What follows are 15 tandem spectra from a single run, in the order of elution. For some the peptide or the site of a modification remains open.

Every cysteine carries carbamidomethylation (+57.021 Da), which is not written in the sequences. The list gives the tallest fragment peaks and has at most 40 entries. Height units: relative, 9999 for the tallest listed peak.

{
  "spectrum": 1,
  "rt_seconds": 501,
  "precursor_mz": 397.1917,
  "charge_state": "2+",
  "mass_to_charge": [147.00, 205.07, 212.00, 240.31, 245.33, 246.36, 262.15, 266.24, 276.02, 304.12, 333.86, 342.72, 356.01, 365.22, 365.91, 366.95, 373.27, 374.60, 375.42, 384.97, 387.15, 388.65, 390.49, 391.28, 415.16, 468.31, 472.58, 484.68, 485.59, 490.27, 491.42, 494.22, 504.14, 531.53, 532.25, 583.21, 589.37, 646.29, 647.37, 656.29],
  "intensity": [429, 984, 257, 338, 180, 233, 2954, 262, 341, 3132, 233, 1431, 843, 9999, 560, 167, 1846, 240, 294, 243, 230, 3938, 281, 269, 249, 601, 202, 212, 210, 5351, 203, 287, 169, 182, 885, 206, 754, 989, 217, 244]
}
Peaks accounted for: 147.00 y1; 262.15 y2; 490.27 y4; 589.37 y5; 646.29 y6; 205.07 b2; 304.12 b3; 532.25 b5; 373.27 y3-18; 388.65 parent-18^2; 491.42 y4 isotope
Rank 1: M[+15.9949]GVVEDK
How sure: near certain, 99%
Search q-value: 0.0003 | Protein: Aldehyde-alcohol dehydrogenase (adhE, A0A136WFY6) | Measured neutral mass: 792.369 Da

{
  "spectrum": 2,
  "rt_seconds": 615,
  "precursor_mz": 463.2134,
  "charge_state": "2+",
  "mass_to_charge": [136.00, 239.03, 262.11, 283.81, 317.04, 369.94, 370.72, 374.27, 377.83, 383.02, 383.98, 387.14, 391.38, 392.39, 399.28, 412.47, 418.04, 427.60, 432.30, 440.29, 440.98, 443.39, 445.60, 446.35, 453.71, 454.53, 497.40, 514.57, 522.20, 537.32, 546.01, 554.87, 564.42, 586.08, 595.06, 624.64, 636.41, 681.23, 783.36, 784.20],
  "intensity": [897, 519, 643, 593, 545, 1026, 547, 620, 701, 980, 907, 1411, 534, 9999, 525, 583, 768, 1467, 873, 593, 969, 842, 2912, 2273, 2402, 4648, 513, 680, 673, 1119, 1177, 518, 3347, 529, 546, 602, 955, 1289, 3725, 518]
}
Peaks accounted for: 522.20 y4; 636.41 y5; 783.36 y6; 392.39 y6^2; 564.42 b5; 387.14 b4-17; 454.53 parent-18^2; 784.20 y6 isotope
Rank 1: AAFNCQSK
How sure: near certain, 99%
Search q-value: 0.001 | Protein: DNA-directed RNA polymerase subunit beta' (rpoC, A0A5D0WIR9) | Measured neutral mass: 924.412 Da

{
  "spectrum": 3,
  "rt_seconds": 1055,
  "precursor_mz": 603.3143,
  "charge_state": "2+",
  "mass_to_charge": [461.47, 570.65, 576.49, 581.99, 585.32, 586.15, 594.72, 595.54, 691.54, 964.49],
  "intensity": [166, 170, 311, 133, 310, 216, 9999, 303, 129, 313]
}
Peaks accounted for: 461.47 y4; 576.49 y5; 964.49 y8; 594.72 parent-18^2
Rank 1: QICLDDVSKK
How sure: very likely, 90%
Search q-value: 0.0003 | Measured neutral mass: 1204.614 Da

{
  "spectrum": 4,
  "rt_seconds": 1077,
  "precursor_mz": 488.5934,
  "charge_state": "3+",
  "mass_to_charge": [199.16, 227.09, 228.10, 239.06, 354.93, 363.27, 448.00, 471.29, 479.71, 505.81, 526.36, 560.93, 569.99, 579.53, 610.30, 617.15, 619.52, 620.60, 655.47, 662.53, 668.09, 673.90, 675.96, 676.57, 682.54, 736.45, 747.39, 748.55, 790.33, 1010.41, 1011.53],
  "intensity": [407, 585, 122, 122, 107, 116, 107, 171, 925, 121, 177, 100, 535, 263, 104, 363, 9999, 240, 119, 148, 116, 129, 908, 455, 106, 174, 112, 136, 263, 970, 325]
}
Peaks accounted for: 1010.41 y8; 569.99 y9^2; 619.52 y10^2; 675.96 y11^2; 227.09 b2; 199.16 a2; 1011.53 y8 isotope
Rank 1: LLVKPEEEYSEK
How sure: near certain, 99%
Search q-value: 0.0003 | Measured neutral mass: 1462.758 Da

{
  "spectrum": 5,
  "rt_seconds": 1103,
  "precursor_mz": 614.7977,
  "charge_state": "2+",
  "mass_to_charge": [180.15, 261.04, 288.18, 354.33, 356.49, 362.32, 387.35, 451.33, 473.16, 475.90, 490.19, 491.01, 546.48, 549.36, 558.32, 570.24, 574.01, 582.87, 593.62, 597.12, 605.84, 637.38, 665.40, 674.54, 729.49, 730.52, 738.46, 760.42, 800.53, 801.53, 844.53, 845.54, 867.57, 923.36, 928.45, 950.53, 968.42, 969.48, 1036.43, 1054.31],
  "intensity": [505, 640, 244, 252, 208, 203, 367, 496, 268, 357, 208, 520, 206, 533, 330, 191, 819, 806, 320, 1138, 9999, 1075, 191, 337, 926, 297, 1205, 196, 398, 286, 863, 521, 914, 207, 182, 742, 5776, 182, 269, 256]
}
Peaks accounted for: 288.18 y2; 451.33 y3; 637.38 y5; 738.46 y6; 867.57 y7; 968.42 y8; 558.32 y9^2; 261.04 b2; 362.32 b3; 950.53 y8-18; 473.16 b4-18; 760.42 b7-18; 923.36 b8-18; 1036.43 b9-18; 605.84 parent-18^2; 969.48 y8 isotope
Rank 1: IM[+15.9949]TETGEYIR
How sure: toss-up, 50%
Competing matches: LM[+15.9949]TETGEYIR - toss-up, 50%
Leucine and isoleucine cannot be told apart here.
Measured neutral mass: 1227.581 Da

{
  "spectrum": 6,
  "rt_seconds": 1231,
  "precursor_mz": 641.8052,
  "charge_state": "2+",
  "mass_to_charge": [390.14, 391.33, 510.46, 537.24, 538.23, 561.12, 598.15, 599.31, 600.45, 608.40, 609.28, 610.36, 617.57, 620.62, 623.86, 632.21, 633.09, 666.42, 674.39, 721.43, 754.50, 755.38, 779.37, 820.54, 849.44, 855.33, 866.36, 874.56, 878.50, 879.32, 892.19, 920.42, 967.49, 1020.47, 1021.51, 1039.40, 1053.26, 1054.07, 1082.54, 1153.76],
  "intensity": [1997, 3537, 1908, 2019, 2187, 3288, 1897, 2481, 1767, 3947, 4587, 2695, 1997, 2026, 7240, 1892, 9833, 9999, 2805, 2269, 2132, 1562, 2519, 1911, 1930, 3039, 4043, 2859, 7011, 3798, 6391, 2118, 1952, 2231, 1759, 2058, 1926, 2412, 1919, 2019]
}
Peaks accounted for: 391.33 y3; 538.23 y4; 609.28 y5; 666.42 y6; 779.37 y7; 390.14 y7^2; 866.36 y8; 674.39 b8; 1039.40 b11; 599.31 b7-18; 633.09 parent-18^2
Rank 1: GSSGQSLGAFM[+15.9949]PK
How sure: very likely, 90%
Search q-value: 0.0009 | Measured neutral mass: 1281.596 Da

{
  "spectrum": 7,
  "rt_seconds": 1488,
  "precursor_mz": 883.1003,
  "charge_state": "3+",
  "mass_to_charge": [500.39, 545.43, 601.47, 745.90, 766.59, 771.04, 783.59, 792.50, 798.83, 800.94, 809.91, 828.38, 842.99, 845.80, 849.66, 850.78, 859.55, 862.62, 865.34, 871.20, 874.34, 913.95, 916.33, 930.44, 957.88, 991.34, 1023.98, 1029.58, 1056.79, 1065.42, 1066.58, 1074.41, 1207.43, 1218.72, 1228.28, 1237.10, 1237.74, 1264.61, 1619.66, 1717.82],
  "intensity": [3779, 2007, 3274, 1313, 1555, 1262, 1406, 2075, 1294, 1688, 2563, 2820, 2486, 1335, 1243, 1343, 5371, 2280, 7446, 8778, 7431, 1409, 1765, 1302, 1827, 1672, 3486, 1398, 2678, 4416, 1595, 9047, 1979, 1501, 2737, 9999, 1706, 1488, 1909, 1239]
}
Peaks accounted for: 601.47 y5; 930.44 y8; 1029.58 y9; 809.91 b15^2; 1717.82 b16; 859.55 b16^2; 916.33 b17^2; 1023.98 b19^2; 1237.10 b23^2; 800.94 b15-18^2; 850.78 b16-18^2; 1228.28 b23-18^2; 500.39 y4 or b4; 1074.41 y20^2 or b20^2
Rank 1: RLETSCSTPVAEGMVVNTNTPEVR
How sure: very likely, 90%
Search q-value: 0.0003 | Protein: Formate dehydrogenase subunit alpha (fdhF, A0A1F2PKE7) | Measured neutral mass: 2646.279 Da

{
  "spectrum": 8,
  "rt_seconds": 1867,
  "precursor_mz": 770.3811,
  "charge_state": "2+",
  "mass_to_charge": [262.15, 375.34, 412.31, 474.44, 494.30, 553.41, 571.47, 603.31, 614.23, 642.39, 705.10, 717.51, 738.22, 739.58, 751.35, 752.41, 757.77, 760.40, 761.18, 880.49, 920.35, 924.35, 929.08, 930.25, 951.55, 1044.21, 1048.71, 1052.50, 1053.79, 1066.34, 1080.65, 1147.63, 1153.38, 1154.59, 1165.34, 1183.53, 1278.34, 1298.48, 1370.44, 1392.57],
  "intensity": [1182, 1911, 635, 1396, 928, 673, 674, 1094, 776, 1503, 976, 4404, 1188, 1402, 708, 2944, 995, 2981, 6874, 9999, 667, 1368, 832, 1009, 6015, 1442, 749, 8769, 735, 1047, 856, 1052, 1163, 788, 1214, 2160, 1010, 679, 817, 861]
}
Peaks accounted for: 262.15 y2; 375.34 y3; 474.44 y4; 603.31 y5; 717.51 y6; 880.49 y7; 951.55 y8; 1052.50 y9; 1183.53 y10; 1298.48 y11; 1066.34 b10; 1165.34 b11; 1278.34 b12; 705.10 y13-18^2; 571.47 b6-18; 642.39 b7-18; 920.35 b9-17; 1147.63 b11-18; 761.18 parent-18^2
Rank 1: LGADMTAYNEVLSR
How sure: near certain, 99%
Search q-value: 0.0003 | Protein: Ig domain-containing protein (FXB42_07885, A0A5D0WN88) | Measured neutral mass: 1538.748 Da

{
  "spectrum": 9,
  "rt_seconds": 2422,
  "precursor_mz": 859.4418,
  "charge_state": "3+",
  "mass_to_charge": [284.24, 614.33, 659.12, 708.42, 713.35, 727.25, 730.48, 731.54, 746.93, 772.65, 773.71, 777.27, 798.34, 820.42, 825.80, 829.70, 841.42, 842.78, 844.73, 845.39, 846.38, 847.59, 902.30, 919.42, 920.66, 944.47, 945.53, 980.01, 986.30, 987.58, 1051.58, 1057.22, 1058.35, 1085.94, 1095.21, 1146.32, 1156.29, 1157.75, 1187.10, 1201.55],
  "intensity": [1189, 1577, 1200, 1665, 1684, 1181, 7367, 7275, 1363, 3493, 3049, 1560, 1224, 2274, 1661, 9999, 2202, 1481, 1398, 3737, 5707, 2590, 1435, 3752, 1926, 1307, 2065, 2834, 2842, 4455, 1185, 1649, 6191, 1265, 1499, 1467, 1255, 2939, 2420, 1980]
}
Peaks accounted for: 820.42 y7; 919.42 y8; 772.65 b13^2; 829.70 b14^2; 1201.55 b21^2; 944.47 a8; 980.01 y17^2 or b17^2
Rank 1: NYLLNEKPDVMINIVDSSNIER
How sure: very likely, 90%
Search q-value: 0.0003 | Measured neutral mass: 2575.304 Da

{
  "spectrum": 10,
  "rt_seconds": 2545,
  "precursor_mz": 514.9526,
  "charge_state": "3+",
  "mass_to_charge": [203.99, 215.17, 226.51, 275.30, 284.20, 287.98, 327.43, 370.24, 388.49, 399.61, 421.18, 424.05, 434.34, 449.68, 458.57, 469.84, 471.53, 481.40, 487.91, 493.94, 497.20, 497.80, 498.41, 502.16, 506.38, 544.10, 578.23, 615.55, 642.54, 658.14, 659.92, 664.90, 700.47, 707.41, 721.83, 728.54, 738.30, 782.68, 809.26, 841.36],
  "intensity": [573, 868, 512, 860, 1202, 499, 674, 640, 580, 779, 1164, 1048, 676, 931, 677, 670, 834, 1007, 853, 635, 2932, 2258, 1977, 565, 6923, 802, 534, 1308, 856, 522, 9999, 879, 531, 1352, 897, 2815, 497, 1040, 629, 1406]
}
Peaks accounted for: 502.16 y4; 615.55 y5; 421.18 y7^2; 544.10 y9^2; 664.90 y11^2; 721.83 y12^2; 215.17 b2
Rank 1: TILEMDPQIILEK
How sure: very likely, 90%
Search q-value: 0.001 | Measured neutral mass: 1541.836 Da

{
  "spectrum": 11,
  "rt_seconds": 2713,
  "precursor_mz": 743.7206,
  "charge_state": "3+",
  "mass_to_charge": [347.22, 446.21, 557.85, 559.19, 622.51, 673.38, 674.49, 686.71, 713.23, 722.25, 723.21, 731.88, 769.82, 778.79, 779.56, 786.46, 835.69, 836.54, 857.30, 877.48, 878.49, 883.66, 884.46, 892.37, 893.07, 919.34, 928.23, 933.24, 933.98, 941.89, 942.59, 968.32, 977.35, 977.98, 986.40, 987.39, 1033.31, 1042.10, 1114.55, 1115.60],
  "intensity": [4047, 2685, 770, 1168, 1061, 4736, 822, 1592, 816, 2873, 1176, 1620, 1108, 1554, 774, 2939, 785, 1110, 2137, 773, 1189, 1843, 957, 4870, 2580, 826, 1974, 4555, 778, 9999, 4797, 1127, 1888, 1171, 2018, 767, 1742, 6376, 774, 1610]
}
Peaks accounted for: 347.22 y3; 446.21 y4; 559.19 y5; 673.38 y6; 786.46 y7; 857.30 y8; 986.40 y9; 1115.60 y10; 928.23 b9; 1114.55 b10; 557.85 b10^2; 622.51 b11^2; 686.71 b12^2; 722.25 b13^2; 778.79 b14^2; 835.69 b15^2; 892.37 b16^2; 941.89 b17^2; 977.35 b18^2; 1042.10 b19^2; 769.82 b14-18^2; 883.66 b16-18^2; 674.49 y6 isotope; 987.39 y9 isotope
Rank 1: KNGVLEEASWEEALNLVAEK
How sure: near certain, 99%
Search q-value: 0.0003 | Protein: Formate dehydrogenase subunit alpha (fdhF, A0A1F2PKE7) | Measured neutral mass: 2228.140 Da

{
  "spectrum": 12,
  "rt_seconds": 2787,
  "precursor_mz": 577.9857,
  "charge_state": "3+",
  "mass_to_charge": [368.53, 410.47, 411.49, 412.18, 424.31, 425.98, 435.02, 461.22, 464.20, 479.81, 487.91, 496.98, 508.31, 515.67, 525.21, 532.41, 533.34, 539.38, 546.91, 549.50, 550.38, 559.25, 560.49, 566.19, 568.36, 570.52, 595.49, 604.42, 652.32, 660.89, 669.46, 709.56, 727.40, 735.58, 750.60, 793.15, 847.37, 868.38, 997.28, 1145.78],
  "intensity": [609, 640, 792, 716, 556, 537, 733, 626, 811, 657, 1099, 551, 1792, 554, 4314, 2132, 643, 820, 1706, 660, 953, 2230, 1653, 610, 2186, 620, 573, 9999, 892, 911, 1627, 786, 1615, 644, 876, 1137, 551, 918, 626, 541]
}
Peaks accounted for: 669.46 y5; 868.38 y7; 435.02 y7^2; 997.28 y8; 604.42 y10^2; 660.89 y11^2; 412.18 b4; 525.21 b5; 735.58 b7; 368.53 b7^2; 496.98 b9^2; 532.41 b10^2; 793.15 b14^2; 546.91 y9-18^2; 508.31 b5-17; 487.91 b9-18^2
Rank 1: LANIIPIEQAVEYMK
How sure: very likely, 90%
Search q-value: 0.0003 | Protein: Pyruvate:ferredoxin oxidoreductase (nifJ_3, A0A136WEC6) | Measured neutral mass: 1730.935 Da

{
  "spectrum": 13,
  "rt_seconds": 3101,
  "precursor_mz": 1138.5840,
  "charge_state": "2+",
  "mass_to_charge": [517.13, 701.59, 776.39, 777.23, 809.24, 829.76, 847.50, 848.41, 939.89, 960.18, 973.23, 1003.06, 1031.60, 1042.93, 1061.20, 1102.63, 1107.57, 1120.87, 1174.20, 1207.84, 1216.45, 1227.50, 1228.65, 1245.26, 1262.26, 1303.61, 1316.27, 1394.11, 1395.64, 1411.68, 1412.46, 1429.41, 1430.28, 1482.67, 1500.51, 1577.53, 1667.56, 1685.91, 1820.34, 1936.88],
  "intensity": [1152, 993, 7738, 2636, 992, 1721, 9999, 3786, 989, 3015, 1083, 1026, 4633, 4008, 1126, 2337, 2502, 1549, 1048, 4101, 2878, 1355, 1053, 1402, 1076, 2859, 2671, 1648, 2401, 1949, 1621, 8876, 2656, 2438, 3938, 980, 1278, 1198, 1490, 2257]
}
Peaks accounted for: 776.39 y6; 847.50 y7; 960.18 y8; 1031.60 y9; 1102.63 y10; 1216.45 y11; 1303.61 y12; 973.23 b9; 1429.41 b14; 1500.51 b15; 1685.91 b17; 1227.50 b12-18; 1411.68 b14-18; 1482.67 b15-18; 1667.56 b17-18; 777.23 y6 isotope; 848.41 y7 isotope; 1228.65 b12-18 isotope; 1430.28 b14 isotope
Rank 1: NLISEATMLSNAAIAGQWETR
How sure: very likely, 90%
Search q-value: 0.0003 | Protein: HAMP domain-containing protein (FXB42_10060, A0A5D0WLL8) | Measured neutral mass: 2275.153 Da

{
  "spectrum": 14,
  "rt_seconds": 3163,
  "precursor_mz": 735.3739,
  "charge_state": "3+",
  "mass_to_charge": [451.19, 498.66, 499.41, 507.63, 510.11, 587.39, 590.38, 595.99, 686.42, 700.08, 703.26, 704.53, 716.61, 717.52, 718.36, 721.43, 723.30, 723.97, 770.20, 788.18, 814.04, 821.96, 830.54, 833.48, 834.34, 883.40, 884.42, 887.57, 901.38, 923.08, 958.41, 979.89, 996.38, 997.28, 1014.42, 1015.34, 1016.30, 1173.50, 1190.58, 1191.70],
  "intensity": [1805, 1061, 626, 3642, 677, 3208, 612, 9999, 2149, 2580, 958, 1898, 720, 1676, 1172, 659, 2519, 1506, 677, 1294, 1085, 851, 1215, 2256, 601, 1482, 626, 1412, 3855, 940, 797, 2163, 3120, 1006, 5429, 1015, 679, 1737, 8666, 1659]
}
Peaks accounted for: 590.38 y5; 704.53 y6; 833.48 y7; 1190.58 y10; 595.99 y10^2; 830.54 y15^2; 717.52 b7; 901.38 b9; 1014.42 b10; 507.63 b10^2; 923.08 b17^2; 958.41 b18^2; 1173.50 y10-17; 700.08 y12-18^2; 883.40 b9-18; 686.42 b13^2 or y6-18; 834.34 y7 isotope; 1015.34 b10 isotope; 1191.70 y10 isotope
Rank 1: QMVSVATALIPFLENDDANR
How sure: very likely, 90%
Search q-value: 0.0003 | Protein: DNA-directed RNA polymerase subunit beta (rpoB, A0A136WDM8) | Measured neutral mass: 2203.100 Da

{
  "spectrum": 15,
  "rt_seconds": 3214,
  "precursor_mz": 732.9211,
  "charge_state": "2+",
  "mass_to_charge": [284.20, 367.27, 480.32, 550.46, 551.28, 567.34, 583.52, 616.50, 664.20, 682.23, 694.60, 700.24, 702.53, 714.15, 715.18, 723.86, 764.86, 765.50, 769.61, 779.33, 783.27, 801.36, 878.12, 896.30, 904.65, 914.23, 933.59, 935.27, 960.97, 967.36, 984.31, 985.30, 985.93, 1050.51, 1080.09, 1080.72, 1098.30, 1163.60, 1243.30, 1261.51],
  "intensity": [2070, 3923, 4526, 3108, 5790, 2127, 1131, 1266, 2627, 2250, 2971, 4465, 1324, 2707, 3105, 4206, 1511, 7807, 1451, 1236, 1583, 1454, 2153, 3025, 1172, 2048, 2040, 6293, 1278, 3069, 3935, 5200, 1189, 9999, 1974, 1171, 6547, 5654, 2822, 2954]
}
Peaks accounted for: 367.27 y3; 480.32 y4; 551.28 y5; 664.20 y6; 765.50 y7; 935.27 y9; 1050.51 y10; 1163.60 y11; 700.24 b7; 801.36 b8; 914.23 b9; 985.30 b10; 1098.30 b11; 1261.51 b12; 284.20 b3-18; 682.23 b7-18; 783.27 b8-18; 896.30 b9-18; 967.36 b10-18; 723.86 parent-18^2
Rank 1: STILDGITLALYGK
How sure: near certain, 99%
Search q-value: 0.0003 | Measured neutral mass: 1463.828 Da

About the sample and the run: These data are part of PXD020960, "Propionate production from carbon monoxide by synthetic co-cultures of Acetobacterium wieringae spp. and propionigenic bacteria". Organisms in this study: Acetobacterium wieringae and Anaerotignum neopropionicum DSM 3847. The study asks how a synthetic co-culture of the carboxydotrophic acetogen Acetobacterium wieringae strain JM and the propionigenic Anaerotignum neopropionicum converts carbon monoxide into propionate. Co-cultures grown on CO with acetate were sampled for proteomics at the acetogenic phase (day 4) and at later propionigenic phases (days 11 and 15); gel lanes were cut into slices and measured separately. Sample details: strain: Acetobacterium wieringae strain JM + Anaerotignum neopropionicum DSM 3847; material: cell pellet; treatment: carbon monoxide with 20 mM acetate; medium: basal medium with 1 mM formate, 0.1 g/L yeast extract, 20 mM acetate, CO/N2/CO2 (50:30:20) headspace; time: day 4; extract: SDS lysate, in-gel trypsin digest; fraction: gel slice 1. Protein digestion was performed with trypsin. Spectra from LTQ Orbitrap, fragmentation method CID. The fragment scans are low resolution (about ±0.5 m/z).